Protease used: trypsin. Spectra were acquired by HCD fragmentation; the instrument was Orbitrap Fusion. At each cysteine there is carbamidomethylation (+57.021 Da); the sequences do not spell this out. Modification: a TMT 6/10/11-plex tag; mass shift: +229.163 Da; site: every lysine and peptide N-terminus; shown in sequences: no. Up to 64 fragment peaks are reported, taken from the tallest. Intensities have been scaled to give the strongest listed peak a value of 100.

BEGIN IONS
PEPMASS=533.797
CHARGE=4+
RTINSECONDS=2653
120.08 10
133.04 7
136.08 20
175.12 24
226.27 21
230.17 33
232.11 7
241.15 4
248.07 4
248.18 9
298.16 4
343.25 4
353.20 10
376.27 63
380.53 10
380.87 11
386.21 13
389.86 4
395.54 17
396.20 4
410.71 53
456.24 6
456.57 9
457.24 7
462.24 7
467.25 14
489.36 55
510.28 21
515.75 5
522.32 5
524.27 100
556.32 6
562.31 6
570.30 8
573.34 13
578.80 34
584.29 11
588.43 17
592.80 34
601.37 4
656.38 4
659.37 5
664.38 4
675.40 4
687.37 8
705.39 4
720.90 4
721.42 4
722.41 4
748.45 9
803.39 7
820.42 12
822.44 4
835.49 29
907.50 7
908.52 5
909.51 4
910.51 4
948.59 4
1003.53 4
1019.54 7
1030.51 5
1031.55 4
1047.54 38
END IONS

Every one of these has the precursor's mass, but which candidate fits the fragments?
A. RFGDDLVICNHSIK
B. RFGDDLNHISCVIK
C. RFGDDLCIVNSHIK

It's B: RFGDDLNHISCVIK. In terms of matched b and y ions, the counts are 8 for A, 16 for B and 7 for C.

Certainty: 0.99
Interpreted peaks:
  376.27 y(1)
  489.36 y(2)
  588.43 y(3)
  748.45 y(4)
  835.49 y(5)
  948.59 y(6)
  705.39 b(4)
  353.20 b(4) 2+
  820.42 b(5)
  410.71 b(5) 2+
  467.25 b(6) 2+
  1047.54 b(7)
  524.27 b(7) 2+
  592.80 b(8) 2+
  395.54 b(8) 3+
  462.24 b(10) 3+
  573.34 b(3)-NH3
  687.37 b(4)-H2O
  803.39 b(5)-NH3
  1030.51 b(7)-NH3
  515.75 b(7)-NH3 2+
  584.29 b(8)-NH3 2+
  248.07 internal-SC
  120.08 imm F
  133.04 imm C(cam)
  230.17 cleaved tag